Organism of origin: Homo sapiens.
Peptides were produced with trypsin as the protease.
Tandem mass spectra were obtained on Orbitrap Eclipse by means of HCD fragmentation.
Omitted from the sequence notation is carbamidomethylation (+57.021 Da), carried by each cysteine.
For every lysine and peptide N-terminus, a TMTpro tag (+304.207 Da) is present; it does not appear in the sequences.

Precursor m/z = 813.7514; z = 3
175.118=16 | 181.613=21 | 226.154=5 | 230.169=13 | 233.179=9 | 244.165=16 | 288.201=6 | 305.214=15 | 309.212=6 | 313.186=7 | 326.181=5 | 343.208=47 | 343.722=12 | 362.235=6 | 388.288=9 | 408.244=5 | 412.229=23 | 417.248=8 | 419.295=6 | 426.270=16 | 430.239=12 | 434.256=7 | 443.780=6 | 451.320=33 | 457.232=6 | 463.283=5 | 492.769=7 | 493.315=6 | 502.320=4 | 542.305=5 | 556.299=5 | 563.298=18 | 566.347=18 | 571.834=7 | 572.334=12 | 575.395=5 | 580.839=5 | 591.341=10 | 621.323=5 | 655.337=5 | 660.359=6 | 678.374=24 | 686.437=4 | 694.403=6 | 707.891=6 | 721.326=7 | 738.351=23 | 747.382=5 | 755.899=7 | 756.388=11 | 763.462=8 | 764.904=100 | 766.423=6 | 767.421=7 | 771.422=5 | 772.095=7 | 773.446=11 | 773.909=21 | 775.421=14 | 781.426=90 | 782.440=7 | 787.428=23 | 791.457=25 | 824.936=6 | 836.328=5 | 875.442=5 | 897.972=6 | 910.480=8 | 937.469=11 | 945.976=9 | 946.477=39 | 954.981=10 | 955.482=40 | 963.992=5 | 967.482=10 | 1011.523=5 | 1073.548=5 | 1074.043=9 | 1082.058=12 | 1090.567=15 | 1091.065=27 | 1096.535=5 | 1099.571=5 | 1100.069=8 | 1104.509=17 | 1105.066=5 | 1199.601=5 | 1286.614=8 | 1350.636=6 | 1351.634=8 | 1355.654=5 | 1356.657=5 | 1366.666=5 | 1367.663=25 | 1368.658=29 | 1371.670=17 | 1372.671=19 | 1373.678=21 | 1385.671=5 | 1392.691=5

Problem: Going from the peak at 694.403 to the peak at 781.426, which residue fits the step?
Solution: The gap is 87.023, which matches serine (S), residue mass 87.032.

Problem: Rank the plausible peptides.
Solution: RRS[Phospho]EVVESTTESQDK (high, 99%)

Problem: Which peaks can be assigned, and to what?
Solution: whole tag (305.214); b2^2 (309.212); b3-H3PO4^2 (343.722); b4-H3PO4^2 (408.244); y1 (451.320); b4^2 (457.232); b6^2 (556.299); y2 (566.347); b7-H3PO4^2 (571.834); b8-H2O^2 (655.337); b3-H3PO4 (686.437); y3 (694.403); b10-H2O^2 (756.388); y4 (781.426); y5 (910.480); b14-H3PO4^2 (945.976); y6 (1011.523); y8 (1199.601)

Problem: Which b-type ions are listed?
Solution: b2, b4 and b6.

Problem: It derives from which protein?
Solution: Telomere-associated protein RIF1 (RIF1, Q5UIP0), residues 1420 to 1434.

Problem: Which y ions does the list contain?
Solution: y1, y2, y3, y4, y5, y6 and y8.

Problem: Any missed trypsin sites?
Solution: n = 2; after R1 and R2.